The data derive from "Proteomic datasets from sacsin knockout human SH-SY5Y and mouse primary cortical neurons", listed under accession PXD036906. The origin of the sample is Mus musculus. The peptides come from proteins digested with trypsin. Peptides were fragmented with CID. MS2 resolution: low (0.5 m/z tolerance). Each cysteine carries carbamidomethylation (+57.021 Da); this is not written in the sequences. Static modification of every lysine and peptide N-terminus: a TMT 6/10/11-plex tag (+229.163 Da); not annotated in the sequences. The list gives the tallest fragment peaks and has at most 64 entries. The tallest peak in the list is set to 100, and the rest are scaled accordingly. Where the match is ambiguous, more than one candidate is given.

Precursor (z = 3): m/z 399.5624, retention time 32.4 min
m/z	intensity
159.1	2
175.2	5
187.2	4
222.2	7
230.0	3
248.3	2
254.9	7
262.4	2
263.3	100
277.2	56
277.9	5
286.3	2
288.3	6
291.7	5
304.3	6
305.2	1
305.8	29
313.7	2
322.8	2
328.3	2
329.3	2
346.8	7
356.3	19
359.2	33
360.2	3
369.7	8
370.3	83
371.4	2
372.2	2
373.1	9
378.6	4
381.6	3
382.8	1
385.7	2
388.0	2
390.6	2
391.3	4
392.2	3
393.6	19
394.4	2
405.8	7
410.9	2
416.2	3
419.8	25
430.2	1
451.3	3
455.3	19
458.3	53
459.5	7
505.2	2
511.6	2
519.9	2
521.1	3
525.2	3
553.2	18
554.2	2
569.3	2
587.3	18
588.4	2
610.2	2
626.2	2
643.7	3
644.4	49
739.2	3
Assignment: WHGEVAIR
Assignment confidence: firm
Runners-up: none close
Share of listed intensity explained: 63% | Bond coverage: 7 of 7 | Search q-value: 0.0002 | Measured neutral mass: 1195.665 Da
Ion assignments: y1 = 175.2, b2 2+ = 277.2, y2 = 288.3, b3 2+ = 305.8, y6 2+ = 322.8, y3 = 359.2, y3 13C = 360.2, b4 2+ = 370.3, y7 2+ = 391.3, precursor-H2O 3+ = 393.6, b1 = 416.2, b5 2+ = 419.8, b6 2+ = 455.3, y4 = 458.3, y4 13C = 459.5, b2 = 553.2, b2 13C = 554.2, y5 = 587.3, y5 13C = 588.4, y6 = 644.4